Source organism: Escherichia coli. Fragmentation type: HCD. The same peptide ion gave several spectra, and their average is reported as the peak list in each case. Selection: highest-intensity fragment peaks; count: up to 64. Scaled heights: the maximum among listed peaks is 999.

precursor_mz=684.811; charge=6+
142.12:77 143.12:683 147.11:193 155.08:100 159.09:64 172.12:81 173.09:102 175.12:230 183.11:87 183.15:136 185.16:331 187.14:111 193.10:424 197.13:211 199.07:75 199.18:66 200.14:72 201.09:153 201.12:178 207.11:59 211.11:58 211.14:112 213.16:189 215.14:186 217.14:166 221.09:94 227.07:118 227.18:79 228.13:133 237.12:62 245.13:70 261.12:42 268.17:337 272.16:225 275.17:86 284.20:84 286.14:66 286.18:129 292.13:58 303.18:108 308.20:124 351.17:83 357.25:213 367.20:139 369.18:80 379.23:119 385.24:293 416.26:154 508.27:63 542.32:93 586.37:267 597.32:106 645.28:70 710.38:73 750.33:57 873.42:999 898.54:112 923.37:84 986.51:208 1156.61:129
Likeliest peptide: GYATDIEMIGIEDGIVEFHRNNETTSC[Carbamidomethyl]KYDYDGYK
ID confidence: weak, 60%
Interpreted peaks: 147.11 y1; 193.10 a2; 221.09 b2; 292.13 b3; 351.17 y8(3+); 367.20 y3; 645.28 y5; 750.33 b7; 923.37 y7